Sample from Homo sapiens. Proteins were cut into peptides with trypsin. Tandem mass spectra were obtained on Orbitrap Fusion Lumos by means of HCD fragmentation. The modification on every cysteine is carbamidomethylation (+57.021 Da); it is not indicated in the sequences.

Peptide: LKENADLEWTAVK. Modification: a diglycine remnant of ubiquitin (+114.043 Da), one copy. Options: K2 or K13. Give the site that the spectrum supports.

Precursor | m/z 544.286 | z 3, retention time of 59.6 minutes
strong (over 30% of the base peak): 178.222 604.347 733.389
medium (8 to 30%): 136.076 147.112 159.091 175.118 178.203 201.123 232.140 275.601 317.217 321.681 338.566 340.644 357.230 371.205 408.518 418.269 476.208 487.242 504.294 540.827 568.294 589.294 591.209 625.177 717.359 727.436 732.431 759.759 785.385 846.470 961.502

Looking at y5+ at 604.347, y6+ at 733.389 and b6+ at 785.385, the match is with K2, not with K13. LK(+114.04)ENADLEWTAVK, modified at K2.

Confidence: 0.99
Peak identities: y1+ (147.112), imm W (159.091), y4-NH3++ (201.123), y3+ (317.217), y4+ (418.269), y5+ (604.347), y6+ (733.389), b6+ (785.385), y7+ (846.470), y8+ (961.502)